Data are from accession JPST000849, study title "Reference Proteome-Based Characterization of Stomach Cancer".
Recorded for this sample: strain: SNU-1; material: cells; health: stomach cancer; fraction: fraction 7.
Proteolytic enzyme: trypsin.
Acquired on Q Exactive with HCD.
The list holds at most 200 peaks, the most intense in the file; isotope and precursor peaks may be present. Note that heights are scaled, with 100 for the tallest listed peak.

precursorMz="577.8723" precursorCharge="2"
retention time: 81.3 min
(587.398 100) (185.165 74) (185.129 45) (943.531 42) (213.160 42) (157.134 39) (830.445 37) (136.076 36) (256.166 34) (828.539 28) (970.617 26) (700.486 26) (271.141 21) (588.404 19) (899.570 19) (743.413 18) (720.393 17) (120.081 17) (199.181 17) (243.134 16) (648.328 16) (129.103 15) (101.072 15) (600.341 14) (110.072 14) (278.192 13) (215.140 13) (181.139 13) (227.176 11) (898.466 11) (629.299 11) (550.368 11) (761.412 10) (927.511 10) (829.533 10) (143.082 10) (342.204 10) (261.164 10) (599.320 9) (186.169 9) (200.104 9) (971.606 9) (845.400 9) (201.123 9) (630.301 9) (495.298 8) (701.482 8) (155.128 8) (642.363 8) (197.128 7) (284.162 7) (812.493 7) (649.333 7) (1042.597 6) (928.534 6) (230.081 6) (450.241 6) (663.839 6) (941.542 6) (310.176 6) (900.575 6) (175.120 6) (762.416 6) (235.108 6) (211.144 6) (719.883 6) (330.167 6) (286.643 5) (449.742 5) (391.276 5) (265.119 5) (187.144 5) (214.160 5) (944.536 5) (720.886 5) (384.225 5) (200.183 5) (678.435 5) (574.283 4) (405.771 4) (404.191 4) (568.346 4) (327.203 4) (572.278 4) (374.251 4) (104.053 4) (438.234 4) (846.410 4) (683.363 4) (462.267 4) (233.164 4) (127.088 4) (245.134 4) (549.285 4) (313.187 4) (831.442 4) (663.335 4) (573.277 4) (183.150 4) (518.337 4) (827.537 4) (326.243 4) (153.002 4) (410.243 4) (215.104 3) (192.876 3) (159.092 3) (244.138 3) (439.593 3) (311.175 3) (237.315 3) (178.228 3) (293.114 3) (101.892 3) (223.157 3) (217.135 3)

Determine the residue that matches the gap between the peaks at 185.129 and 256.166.
The distance between the peaks is 71.037, which fits the residue mass of alanine (A), 71.037.

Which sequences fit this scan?
ALAAQLPVLPR(+6.02)
How sure: 99%

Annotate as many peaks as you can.
101.072 Imm-Q, 157.134 a2, 181.139 y1, 185.129 b2, 256.166 b3, 261.164 y2-NH3, 271.141 AAQ internal, 278.192 y2, 313.187 AQL internal, 327.203 b4, 374.251 y3-NH3, 384.225 LAAQ internal, 391.276 y3, 410.243 AQLP internal, 438.234 b5-NH3, 568.346 b6, 587.398 y5, 588.404 y5 isotope, 700.486 y6, 828.539 y7, 899.570 y8, 900.575 y8 isotope, 970.617 y9

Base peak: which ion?
m/z 587.398 = y5; the last 5 residues (PVLPR), charge 1+.

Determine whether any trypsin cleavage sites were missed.
No, none.

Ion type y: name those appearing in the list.
y1, y2, y3, y5, y6, y7, y8 and y9.

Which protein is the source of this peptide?
Oxaloacetate tautomerase FAHD2A, mitochondrial (FAHD2A, Q96GK7), residues 83 to 93.